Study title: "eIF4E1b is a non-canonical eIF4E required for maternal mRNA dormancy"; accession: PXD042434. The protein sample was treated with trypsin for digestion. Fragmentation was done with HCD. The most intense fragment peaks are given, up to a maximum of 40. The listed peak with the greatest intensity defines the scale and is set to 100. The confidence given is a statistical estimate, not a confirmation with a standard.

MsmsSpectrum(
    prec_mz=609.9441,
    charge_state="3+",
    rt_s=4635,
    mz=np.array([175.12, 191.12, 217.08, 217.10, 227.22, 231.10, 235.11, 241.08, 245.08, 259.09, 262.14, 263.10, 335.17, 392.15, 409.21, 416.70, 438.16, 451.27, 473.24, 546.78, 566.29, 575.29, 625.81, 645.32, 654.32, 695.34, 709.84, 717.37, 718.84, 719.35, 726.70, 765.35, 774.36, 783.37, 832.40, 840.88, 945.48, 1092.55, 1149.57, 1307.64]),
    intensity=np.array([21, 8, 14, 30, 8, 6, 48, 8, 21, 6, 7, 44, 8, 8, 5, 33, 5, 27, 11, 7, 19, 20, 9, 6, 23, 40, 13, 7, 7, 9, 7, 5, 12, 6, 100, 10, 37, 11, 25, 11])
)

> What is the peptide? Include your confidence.
FDEEGTGFIHEDYLR 99%

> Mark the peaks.
y1 = 175.12 | internal-DE-CO = 217.08 | internal-EE-CO = 231.10 | a2 = 235.11 | internal-EE-H2O = 241.08 | internal-DE = 245.08 | internal-EE = 259.09 | b2 = 263.10 | b3 = 392.15 | y6 2+ = 416.70 | y3 = 451.27 | y7 2+ = 473.24 | y8 2+ = 546.78 | y4 = 566.29 | y9 2+ = 575.29 | y10 2+ = 625.81 | y11-H2O 2+ = 645.32 | y11 2+ = 654.32 | y5 = 695.34 | y12-H2O 2+ = 709.84 | y12 2+ = 718.84 | y12 2+ iso1 = 719.35 | y13-H2O 2+ = 774.36 | y13 2+ = 783.37 | y6 = 832.40 | y14 2+ = 840.88 | y7 = 945.48 | y8 = 1092.55 | y9 = 1149.57 | y11 = 1307.64